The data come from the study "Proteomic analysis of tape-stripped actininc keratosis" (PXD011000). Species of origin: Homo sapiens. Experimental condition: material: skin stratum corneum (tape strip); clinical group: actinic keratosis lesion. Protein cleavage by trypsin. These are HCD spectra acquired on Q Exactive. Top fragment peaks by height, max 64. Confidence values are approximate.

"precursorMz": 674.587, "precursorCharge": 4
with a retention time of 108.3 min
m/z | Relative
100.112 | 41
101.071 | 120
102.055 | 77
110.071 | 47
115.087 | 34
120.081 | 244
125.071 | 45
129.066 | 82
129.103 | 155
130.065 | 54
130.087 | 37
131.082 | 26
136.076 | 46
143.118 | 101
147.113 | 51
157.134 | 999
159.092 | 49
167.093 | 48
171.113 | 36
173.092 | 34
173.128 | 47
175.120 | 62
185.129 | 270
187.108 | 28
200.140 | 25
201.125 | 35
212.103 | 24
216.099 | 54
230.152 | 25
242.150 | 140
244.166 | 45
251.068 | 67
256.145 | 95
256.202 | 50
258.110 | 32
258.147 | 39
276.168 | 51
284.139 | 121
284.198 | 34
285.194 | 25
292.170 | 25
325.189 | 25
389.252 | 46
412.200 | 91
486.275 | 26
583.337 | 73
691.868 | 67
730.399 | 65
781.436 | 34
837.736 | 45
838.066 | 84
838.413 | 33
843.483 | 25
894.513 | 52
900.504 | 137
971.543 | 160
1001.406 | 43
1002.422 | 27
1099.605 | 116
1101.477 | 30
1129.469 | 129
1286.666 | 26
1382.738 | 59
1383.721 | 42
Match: AIGAEEC[Carbamidomethyl]RPNSQPWQAGLFH[Carbamidomethyl]LTR
Confidence in the match: 90%
Modifications: carbamidomethylation on C7 and carbamidomethylation on H20; Elemental formula: C117H179N37O35S; Calculated mass: 2694.3085 Da; Share of listed intensity explained: 72%; Backbone bonds with an ion: 12 of 22; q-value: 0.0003; Source protein: Kallikrein-9 (KLK9, Q9UKQ9); Protein positions: 23-45
Identified fragments:
101.07 → imm Q
102.06 → imm E
110.07 → imm H
120.08 → imm F
129.07 → GA internal
143.12 → IG-CO internal
157.13 → a2
159.09 → imm W
171.11 → IG internal
175.12 → y1
185.13 → b2
212.10 → PN internal
216.10 → SQ internal
242.15 → b3
256.15 → PW-CO internal
258.11 → GAE internal
276.17 → y2
284.14 → PW internal
292.17 → y4++
389.25 → y3
412.20 → QPW internal
486.28 → y8++
583.34 → y4
691.87 → y11++
730.40 → y5
837.74 → y21+++
838.07 → y21+++ iso1
843.48 → y6
900.50 → y7
971.54 → y8
1099.61 → y9
1382.74 → y11